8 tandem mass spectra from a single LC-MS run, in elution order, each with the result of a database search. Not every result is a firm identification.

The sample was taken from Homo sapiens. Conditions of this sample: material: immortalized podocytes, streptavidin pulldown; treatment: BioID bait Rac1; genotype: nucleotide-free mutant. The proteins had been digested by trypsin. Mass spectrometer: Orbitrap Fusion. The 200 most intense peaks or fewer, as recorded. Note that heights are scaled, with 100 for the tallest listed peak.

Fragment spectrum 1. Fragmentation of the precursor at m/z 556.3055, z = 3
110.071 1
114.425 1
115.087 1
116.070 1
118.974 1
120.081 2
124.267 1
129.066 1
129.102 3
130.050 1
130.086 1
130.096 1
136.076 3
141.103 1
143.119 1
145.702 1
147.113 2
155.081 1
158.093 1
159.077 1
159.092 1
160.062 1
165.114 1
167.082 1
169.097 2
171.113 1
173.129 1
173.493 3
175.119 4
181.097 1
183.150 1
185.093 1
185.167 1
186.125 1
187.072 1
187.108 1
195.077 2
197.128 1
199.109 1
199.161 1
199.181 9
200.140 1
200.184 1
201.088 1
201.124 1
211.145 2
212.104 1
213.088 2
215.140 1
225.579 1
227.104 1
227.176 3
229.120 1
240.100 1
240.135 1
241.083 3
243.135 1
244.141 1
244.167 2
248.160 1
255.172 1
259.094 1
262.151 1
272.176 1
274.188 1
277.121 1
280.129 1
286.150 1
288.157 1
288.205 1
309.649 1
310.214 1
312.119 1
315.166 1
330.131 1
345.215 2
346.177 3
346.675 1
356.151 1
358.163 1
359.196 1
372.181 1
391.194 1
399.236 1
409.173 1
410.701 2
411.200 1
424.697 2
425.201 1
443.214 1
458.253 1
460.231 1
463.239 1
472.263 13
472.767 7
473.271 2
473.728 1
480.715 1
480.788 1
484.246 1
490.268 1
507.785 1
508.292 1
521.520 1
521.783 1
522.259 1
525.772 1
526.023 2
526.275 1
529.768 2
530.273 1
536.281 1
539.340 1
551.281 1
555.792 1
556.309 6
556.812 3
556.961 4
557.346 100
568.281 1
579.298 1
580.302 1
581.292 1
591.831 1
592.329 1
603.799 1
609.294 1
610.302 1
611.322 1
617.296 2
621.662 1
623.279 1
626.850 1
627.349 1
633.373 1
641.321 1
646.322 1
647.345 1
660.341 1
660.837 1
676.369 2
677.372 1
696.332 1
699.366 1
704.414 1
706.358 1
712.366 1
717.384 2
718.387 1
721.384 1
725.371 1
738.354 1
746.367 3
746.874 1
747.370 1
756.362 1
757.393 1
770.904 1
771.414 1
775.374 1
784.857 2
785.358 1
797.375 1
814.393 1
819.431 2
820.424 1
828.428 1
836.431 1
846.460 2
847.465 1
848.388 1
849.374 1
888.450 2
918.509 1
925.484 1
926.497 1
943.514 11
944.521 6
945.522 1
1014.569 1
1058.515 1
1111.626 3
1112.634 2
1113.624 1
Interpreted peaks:
175.119,y1
274.188,y2
490.268,y4
676.369,y5
846.460,y7
943.514,y8
472.263,y8++
1014.569,y9
507.785,y9++
1111.626,y10
591.831,y11++
227.176,b2
158.093,y1-NH3
647.345,y12-H2O++
712.366,y13-NH3++
199.181,a2
556.309,precursor+++
240.135,internal-APA
312.119,internal-EEA-H2O
330.131,internal-EEA
372.181,internal-IEE
443.214,internal-IEEA
200.184,a2 13C
472.767,y8++ 13C
473.271,y8++ 13C2
508.292,y9++ 13C
677.372,y5 13C
847.465,y7 13C
944.521,y8 13C
945.522,y8 13C2
1112.634,y10 13C
Peptide call: IIEEAPAPGIK[Carboxymethyl]SEVR, probability 75% or none of these, probability 25%

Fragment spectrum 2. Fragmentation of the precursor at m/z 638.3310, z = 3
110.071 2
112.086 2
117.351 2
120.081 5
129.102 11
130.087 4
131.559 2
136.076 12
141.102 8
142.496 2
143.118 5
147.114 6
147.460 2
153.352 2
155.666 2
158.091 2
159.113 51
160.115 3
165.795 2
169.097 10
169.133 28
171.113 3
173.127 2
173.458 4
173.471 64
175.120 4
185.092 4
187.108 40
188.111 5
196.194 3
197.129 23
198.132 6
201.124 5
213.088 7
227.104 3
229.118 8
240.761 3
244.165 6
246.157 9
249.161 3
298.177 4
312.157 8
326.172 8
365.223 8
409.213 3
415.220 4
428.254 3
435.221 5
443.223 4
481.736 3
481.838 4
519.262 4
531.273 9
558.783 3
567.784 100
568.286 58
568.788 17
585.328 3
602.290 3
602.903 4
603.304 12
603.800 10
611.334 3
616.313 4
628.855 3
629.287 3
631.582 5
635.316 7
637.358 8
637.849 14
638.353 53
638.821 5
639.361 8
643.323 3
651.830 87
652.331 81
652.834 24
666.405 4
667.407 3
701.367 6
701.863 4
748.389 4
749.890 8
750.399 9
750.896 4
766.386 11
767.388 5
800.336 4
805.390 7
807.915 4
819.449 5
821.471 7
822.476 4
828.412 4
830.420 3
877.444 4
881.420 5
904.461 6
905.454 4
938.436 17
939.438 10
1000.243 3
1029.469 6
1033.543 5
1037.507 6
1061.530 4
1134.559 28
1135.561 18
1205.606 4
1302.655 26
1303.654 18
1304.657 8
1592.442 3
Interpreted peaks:
147.114,y1
443.223,y5
766.386,y8
881.420,y9
938.436,y10
1037.507,y11
519.262,y11++
1134.559,y12
567.784,y12++
1205.606,y13
603.304,y13++
1302.655,y14
651.830,y14++
701.367,y15++
749.890,y16++
187.108,b2
415.220,b4
611.334,b6
129.102,y1-H2O
130.087,y1-NH3
201.124,y2-NH3
748.389,y8-H2O
558.783,y12-H2O++
643.323,y14-NH3++
904.461,y19-H2O++
169.097,b2-H2O
159.113,a2
169.133,internal-PV-CO
185.092,internal-DP-CO
197.129,internal-PV
213.088,internal-DP
229.118,internal-ID
312.157,internal-DPV
326.172,internal-IDP
365.223,internal-PVPA
409.213,internal-DPVP
110.071,immonium H
160.115,a2 13C
188.111,b2 13C
198.132,internal-PV 13C
568.286,y12++ 13C
568.788,y12++ 13C2
603.800,y13++ 13C
652.331,y14++ 13C
652.834,y14++ 13C2
701.863,y15++ 13C
767.388,y8 13C
939.438,y10 13C
1135.561,y12 13C
1303.654,y14 13C
1304.657,y14 13C2
Peptide call: SVIDPVPAPVGDSHVD[Dehydrated]GAAK, probability 70% or SVIDPVPAPVGDS[Dehydrated]HVDGAAK, probability 15% or none of these, probability 15%
These differ only in where the modification sits.

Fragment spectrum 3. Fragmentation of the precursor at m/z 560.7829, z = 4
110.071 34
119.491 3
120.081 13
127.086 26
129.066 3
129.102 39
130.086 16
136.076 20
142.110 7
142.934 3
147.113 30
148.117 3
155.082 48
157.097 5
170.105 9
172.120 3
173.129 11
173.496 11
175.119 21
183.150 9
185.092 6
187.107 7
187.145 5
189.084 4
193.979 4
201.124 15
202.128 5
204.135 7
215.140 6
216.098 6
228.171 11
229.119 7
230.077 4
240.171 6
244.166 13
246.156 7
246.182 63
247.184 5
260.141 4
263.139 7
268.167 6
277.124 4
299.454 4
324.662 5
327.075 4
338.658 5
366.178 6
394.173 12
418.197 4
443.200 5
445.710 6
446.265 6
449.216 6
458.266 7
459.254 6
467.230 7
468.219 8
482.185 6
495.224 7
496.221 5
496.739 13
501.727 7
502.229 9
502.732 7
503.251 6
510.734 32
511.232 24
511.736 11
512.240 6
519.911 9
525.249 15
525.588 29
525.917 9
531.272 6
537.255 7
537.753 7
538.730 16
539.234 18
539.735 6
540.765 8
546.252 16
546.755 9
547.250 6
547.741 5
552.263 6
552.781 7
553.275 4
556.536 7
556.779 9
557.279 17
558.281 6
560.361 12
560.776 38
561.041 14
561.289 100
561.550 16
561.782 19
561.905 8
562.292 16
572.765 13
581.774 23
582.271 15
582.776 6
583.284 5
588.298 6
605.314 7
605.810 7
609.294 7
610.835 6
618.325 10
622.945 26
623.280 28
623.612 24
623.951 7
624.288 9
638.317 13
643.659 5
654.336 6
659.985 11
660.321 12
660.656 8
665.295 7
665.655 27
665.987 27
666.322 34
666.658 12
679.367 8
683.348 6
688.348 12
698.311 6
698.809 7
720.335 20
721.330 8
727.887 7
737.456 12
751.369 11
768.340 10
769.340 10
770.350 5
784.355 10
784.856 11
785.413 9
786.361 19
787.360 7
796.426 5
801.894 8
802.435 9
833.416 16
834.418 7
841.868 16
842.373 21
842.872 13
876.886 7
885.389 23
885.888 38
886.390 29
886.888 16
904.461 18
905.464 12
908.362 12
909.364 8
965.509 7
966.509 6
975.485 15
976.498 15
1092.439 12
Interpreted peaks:
147.113,y1
246.182,y2
458.266,y4
802.435,y7
965.509,y8
610.835,y11++
679.367,y12++
727.887,y13++
785.413,y14++
229.119,b2
366.178,b3
467.230,b4
510.734,b9++
546.252,b10++
581.774,b11++
638.317,b12++
665.655,b18+++
129.102,y1-H2O
130.086,y1-NH3
228.171,y2-H2O
449.216,b4-H2O
768.340,b7-H2O
501.727,b9-H2O++
537.255,b10-H2O++
572.765,b11-H2O++
201.124,a2
556.536,precursor-NH3++++
110.071,immonium H
120.081,immonium F
136.076,immonium Y
148.117,y1 13C
202.128,a2 13C
247.184,y2 13C
502.229,b9-H2O++ 13C
502.732,b9-H2O++ 13C2
511.232,b9++ 13C
511.736,b9++ 13C2
512.240,b9++ 13C3
537.753,b10-H2O++ 13C
546.755,b10++ 13C
582.271,b11++ 13C
582.776,b11++ 13C2
665.987,b18+++ 13C
666.322,b18+++ 13C2
666.658,b18+++ 13C3
769.340,b7-H2O 13C
770.350,b7-H2O 13C2
966.509,y8 13C
Peptide call: IDHTGFS[Formyl]PHAAIYSTRPDVK, probability 80% or [Formyl]-IDHTGFSPHAAIYSTRPDVK, probability 5% or none of these, probability 15%
These differ only in where the modification sits.

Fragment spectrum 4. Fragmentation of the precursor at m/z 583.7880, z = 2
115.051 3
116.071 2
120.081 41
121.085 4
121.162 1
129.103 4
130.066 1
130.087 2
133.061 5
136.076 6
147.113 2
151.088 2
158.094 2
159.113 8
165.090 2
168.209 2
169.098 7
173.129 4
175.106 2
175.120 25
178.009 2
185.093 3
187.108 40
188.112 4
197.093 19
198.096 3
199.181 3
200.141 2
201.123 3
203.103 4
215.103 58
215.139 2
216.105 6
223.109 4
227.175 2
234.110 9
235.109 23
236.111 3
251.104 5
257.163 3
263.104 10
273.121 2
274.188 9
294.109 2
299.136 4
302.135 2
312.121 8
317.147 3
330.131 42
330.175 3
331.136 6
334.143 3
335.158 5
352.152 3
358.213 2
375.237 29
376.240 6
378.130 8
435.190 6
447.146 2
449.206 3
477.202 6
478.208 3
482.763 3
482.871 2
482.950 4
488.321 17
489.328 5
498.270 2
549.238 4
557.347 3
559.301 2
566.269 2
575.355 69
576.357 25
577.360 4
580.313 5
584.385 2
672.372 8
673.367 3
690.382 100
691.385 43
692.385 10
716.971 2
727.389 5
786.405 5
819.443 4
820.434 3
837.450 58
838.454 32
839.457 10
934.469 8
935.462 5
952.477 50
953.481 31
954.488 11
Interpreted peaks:
175.120,y1
274.188,y2
375.237,y3
488.321,y4
575.355,y5
690.382,y6
837.450,y7
952.477,y8
215.103,b2
330.131,b3
477.202,b4
158.094,y1-NH3
257.163,y2-NH3
358.213,y3-NH3
557.347,y5-H2O
672.372,y6-H2O
819.443,y7-H2O
934.469,y8-H2O
197.093,b2-H2O
312.121,b3-H2O
187.108,a2
302.135,a3
449.206,a4
173.129,internal-SL-CO
201.123,internal-SL
215.139,internal-LT
235.109,internal-DF-CO
263.104,internal-DF
378.130,internal-DFD
120.081,immonium F
121.085,immonium F 13C
188.112,a2 13C
198.096,b2-H2O 13C
216.105,b2 13C
236.111,internal-DF-CO 13C
331.136,b3 13C
376.240,y3 13C
478.208,b4 13C
489.328,y4 13C
576.357,y5 13C
577.360,y5 13C2
691.385,y6 13C
692.385,y6 13C2
838.454,y7 13C
839.457,y7 13C2
953.481,y8 13C
954.488,y8 13C2
Peptide call: [Formyl]-SVDFDSLTVR, probability 70% or S[Formyl]VDFDSLTVR, probability 15%
These differ only in where the modification sits.

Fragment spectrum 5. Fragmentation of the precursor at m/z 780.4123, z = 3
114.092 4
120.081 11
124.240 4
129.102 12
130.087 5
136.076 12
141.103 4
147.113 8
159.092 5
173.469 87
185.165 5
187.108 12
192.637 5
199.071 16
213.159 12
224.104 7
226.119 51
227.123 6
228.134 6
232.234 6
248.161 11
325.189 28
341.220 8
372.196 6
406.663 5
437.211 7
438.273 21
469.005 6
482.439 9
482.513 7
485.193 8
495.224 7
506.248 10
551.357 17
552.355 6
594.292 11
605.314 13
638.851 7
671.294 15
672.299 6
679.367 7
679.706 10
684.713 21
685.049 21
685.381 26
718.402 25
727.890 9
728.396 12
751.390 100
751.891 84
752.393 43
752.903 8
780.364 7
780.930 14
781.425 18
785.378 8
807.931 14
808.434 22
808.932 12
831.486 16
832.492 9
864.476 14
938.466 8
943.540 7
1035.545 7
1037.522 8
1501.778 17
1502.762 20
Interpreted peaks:
147.113,y1
248.161,y2
506.248,y4
605.314,y5
718.402,y6
831.486,y7
1501.778,y12
751.390,y12++
807.931,y13++
864.476,y14++
684.713,y17+++
129.102,y1-H2O
130.087,y1-NH3
199.071,b2-H2O
495.224,b5-H2O
594.292,b6-H2O
325.189,internal-PQV
341.220,internal-QVL
438.273,internal-PQVL
485.193,internal-PEEE
551.357,internal-PQVLL
671.294,internal-PEEEK[Carboxymethyl]
552.355,internal-PQVLL 13C
672.299,internal-PEEEK[Carboxymethyl] 13C
685.049,y17+++ 13C
685.381,y17+++ 13C2
751.891,y12++ 13C
752.393,y12++ 13C2
808.434,y13++ 13C
808.932,y13++ 13C2
832.492,y7 13C
Peptide call: ESAPQVLLPEEEK[Carboxymethyl]IIVEETK, probability 35% or none of these, probability 65%

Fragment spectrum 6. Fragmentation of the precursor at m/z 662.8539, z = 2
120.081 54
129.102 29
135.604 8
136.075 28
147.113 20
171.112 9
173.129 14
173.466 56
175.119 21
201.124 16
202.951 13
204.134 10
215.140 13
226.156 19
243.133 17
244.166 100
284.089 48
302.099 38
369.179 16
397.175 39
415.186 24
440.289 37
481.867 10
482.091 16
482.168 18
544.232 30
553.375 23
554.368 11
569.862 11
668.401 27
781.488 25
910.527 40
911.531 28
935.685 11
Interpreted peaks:
147.113,y1
244.166,y2
440.289,y4
553.375,y5
668.401,y6
781.488,y7
910.527,y8
302.099,b3
415.186,b4
544.232,b5
129.102,y1-H2O
226.156,y2-H2O
284.089,b3-H2O
397.175,b4-H2O
173.129,internal-SI-CO
201.124,internal-SI
215.140,internal-IE-CO
243.133,internal-IE
911.531,y8 13C
Peptide call: [Formyl]-EGSIEIDIPVPK, probability 85% or none of these, probability 15%

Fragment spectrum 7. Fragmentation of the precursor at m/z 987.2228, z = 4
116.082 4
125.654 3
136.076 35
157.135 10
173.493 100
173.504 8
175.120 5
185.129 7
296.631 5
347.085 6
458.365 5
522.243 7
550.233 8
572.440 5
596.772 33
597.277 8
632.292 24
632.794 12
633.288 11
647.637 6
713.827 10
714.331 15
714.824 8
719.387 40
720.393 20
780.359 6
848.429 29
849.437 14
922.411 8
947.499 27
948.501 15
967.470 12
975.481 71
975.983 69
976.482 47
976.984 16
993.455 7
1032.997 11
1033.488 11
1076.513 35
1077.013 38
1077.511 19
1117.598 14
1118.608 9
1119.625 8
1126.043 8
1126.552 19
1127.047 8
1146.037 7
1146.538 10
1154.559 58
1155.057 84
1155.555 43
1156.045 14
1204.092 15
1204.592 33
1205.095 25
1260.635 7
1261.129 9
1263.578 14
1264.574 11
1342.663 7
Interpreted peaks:
175.120,y1
719.387,y6
848.429,y7
947.499,y8
1117.598,y10
1032.997,y19++
1076.513,y20++
1126.043,y21++
1154.559,y22++
1204.092,y23++
1260.635,y24++
185.129,b2
550.233,b5
922.411,b9
1263.578,b13
1146.037,y22-NH3++
157.135,a2
522.243,a5
136.076,immonium Y
720.393,y6 13C
849.437,y7 13C
948.501,y8 13C
1077.013,y20++ 13C
1077.511,y20++ 13C2
1118.608,y10 13C
1126.552,y21++ 13C
1127.047,y21++ 13C2
1146.538,y22-NH3++ 13C
1155.057,y22++ 13C
1155.555,y22++ 13C2
1204.592,y23++ 13C
1205.095,y23++ 13C2
1261.129,y24++ 13C
1264.574,b13 13C
Peptide call: ALC[Carboxymethyl]GFTEAAAQAAYLVGVSDPNSQAGQQGLVEPTQFAR with a sodium ion in place of a proton (+21.982 Da) (unlocalised), probability 40% or none of these, probability 60%

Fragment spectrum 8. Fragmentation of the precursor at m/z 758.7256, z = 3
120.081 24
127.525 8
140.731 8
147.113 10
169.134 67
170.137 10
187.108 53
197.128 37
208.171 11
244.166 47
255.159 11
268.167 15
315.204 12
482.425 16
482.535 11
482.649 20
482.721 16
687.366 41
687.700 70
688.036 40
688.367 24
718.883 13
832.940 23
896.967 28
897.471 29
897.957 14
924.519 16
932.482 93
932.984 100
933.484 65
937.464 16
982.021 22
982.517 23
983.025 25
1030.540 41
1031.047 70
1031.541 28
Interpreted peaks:
147.113,y1
244.166,y2
315.204,y3
924.519,y9
896.967,y17++
932.482,y18++
982.021,y19++
1030.540,y20++
687.366,y20+++
187.108,a2
169.134,internal-VP-CO
197.128,internal-VP
268.167,internal-PVA
120.081,immonium F
170.137,internal-VP-CO 13C
687.700,y20+++ 13C
688.036,y20+++ 13C2
688.367,y20+++ 13C3
897.471,y17++ 13C
932.984,y18++ 13C
933.484,y18++ 13C2
982.517,y19++ 13C
983.025,y19++ 13C2
1031.047,y20++ 13C
1031.541,y20++ 13C2
Peptide call: DVPVAEEVSALFAGELNPVAPK with a sodium ion in place of a proton (+21.982 Da); the site is not settled, probability 40% or none of these, probability 60%